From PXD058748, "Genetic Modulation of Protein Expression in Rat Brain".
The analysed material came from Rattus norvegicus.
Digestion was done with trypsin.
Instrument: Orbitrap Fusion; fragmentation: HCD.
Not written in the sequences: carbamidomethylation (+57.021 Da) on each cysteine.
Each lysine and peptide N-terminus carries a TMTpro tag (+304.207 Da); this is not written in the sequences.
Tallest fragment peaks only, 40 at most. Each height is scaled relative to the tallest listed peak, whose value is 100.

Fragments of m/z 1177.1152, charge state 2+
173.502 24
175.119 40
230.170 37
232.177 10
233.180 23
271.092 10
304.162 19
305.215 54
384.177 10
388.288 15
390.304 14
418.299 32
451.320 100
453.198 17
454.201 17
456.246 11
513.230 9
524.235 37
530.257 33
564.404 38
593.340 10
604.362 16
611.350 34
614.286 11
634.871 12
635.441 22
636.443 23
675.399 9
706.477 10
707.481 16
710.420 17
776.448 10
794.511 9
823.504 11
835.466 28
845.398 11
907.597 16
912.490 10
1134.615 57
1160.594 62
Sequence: LGEATLFSQSAVSVEPEER (90%)
Elemental formula: C96[13C]7H166N24[15N]2O36
Monoisotopic mass: 2352.2134 Da
Precursor error: +1.1 ppm
Backbone bonds with an ion: 8 of 18
Stretches of unproven order: G2-E3, L6-V12, S13-E15, P16-E17
Fragment matches:
y1 175.119
y2 304.162
whole tag 305.215
a1 390.304
b1 418.299
y4-NH3 513.230
y4 530.257
b3 604.362
b4 675.399
b5 776.448
y7 845.398